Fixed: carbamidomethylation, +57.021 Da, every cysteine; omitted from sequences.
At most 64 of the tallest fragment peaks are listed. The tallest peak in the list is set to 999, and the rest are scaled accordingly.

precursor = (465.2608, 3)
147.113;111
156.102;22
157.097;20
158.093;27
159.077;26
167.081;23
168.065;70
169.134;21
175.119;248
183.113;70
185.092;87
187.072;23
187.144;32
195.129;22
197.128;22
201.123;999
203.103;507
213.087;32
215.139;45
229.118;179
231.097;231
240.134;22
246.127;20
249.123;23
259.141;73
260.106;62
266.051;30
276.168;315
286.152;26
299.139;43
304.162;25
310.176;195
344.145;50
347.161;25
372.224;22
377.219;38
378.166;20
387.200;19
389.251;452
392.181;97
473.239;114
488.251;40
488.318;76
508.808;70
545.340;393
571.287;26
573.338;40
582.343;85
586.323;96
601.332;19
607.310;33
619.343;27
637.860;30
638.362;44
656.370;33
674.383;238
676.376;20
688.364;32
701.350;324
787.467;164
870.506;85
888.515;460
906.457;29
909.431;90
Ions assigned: {"175.119": "y1 +R", "276.168": "y2 +T", "389.251": "y3 +I", "195.129": "y3++", "488.318": "y4 +V", "545.340": "y5 +G", "674.383": "y6 +E", "787.467": "y7 +L", "888.515": "y8 +T", "508.808": "y9++ +K", "582.343": "y10++ +F", "231.097": "b2 +TE", "378.166": "b3 +F", "607.310": "b5 +KT", "304.162": "b5++", "906.457": "b8 +LEG", "158.093": "y1-NH3", "259.141": "y2-NH3", "372.224": "y3-NH3", "656.370": "y6-H2O", "870.506": "y8-H2O", "573.338": "y10-H2O++", "637.860": "y11-H2O++", "213.087": "b2-H2O", "488.251": "b4-H2O", "601.332": "b11-H2O++", "203.103": "a2", "157.097": "int GV", "159.077": "int EG-CO", "187.072": "int EG", "187.144": "int TL-CO", "197.128": "int TL-H2O", "215.139": "int TL", "377.219": "int FKT", "638.362": "y11-H2O++ M+1"}
Possible identities:
1. TEFKTLEGVITR | secure
Elemental formula: C62H104N16O20
Explained intensity: 58%
Cleavages seen: 10 of 11
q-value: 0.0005
Protein match: DNA repair protein RAD50 (RAD50, Q92878)
Protein positions: 109-120
Taxon: Homo sapiens
Measured neutral mass: 1392.761 Da
Residues whose order the peaks leave open: T1-E2

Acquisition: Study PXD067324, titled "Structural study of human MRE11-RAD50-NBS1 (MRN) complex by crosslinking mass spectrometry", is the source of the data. Sampled organism(s): Homo sapiens. MRN (Expi293F) with 80 bp dsDNA, ATP and ATM crosslinked with BS3, SDS-PAGE, in-gel trypsin digestion, C18 StageTips; EASY-nLC 1200 55 cm C18 column, Orbitrap Exploris 480 DDA top10, stepped HCD; xiSEARCH crosslink search. Experimental condition: material: purified recombinant MRN complex with ATM and DNA; strain: Expi293F (expression host); treatment: BS3 crosslinking with 80 bp dsDNA, ATP and ATM; extract: in-gel trypsin digest. The peptides come from proteins digested with trypsin. Instrument for these spectra: Orbitrap Exploris 480. Charge deconvolution was applied to those fragments whose charge was readable.